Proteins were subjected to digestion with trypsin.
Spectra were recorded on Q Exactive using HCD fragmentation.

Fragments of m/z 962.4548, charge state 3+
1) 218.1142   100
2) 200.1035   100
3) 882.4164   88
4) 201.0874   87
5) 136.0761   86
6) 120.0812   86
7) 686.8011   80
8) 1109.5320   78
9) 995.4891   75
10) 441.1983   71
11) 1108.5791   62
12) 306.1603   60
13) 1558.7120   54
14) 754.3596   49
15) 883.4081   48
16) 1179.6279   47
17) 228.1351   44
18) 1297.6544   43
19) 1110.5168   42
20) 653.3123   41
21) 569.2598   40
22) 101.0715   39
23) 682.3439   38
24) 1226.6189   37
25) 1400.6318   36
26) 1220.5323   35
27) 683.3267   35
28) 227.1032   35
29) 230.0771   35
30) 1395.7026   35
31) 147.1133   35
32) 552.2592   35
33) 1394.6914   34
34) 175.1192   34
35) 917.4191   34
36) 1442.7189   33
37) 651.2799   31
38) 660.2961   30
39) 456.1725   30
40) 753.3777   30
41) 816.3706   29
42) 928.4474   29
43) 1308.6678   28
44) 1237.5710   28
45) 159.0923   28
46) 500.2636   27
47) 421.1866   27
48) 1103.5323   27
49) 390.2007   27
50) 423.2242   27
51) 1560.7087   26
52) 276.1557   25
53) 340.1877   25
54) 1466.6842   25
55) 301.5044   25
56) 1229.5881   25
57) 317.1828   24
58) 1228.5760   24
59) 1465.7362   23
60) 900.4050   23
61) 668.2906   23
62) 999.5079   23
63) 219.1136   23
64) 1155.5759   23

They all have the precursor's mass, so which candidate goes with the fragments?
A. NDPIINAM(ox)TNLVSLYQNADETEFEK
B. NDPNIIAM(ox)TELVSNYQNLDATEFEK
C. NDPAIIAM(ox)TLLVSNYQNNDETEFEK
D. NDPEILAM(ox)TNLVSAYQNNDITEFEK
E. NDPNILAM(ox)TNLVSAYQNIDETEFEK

NDPEILAM(ox)TNLVSAYQNNDITEFEK, option D. b and y ions matched: 6 for A, 8 for B, 6 for C, 16 for D and 6 for E.

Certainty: very high
Fragment annotation:
| m/z | ion |
|---|---|
| 101.0715 | imm. Q |
| 120.0812 | imm. F |
| 136.0761 | imm. Y |
| 147.1133 | y1 |
| 230.0771 | b2 |
| 276.1557 | y2 |
| 340.1877 | int(PEI) |
| 423.2242 | y3 |
| 456.1725 | b4 |
| 552.2592 | y4 |
| 569.2598 | b5 |
| 653.3123 | y5 |
| 682.3439 | b6 |
| 753.3777 | b7 |
| 882.4164 | b8-H2O |
| 900.4050 | b8 |
| 1109.5320 | y9 |
| 1220.5323 | y10-NH3 |
| 1228.5760 | b11 |
| 1229.5881 | b11 isotope |
| 1237.5710 | y10 |
| 1400.6318 | y11 |
| 1558.7120 | y13 |
Probable second peptide in the scan: LSEEASQALIEAYVDMR [z=2] - y1 175.1192, y2 306.1603, y3 421.1866, y6 754.3596, b8 816.3706, y11 1308.6678, y12 1395.7026